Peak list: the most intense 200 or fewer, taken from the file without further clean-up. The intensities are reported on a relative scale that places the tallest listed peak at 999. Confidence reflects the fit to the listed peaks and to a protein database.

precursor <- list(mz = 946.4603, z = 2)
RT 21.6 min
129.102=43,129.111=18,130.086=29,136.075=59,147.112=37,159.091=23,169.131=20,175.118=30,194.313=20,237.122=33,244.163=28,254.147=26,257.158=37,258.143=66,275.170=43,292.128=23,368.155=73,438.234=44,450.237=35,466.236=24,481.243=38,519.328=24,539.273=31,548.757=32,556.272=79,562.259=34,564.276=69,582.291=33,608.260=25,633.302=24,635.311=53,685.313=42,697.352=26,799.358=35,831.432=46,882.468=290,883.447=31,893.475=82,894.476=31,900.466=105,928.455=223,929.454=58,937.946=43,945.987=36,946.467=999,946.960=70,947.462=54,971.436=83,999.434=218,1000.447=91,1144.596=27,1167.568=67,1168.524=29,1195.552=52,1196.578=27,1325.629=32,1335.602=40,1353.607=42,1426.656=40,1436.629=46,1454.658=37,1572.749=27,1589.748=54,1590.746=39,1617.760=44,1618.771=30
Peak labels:
147.11 → y1
275.17 → y2
438.23 → y3
539.27 → y4
697.35 → y6
893.48 → y8
556.27 → b4
685.31 → b5
799.36 → b6
999.43 → b8
548.76 → b9++
1195.55 → b10
1353.61 → b12
1454.66 → b13
1617.76 → b14
129.10 → y1-H2O
130.09 → y1-NH3
257.16 → y2-H2O
258.14 → y2-NH3
1335.60 → b12-H2O
971.44 → a8
1167.57 → a10
1325.63 → a12
1589.75 → a14
937.95 → p-NH3++
254.15 → internal PVG
136.08 → Y immonium
894.48 → y8 13C
1590.75 → a14 13C
1618.77 → b14 13C
Sequence: [+42.0106]-LREDENAEPVGTTYQK
Confidence: 80%

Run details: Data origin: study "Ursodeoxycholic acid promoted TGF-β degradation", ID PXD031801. The biological source of the sample is Mus musculus. The digestion used trypsin. Fragmentation was carried out by HCD, with Orbitrap Fusion Lumos as the instrument.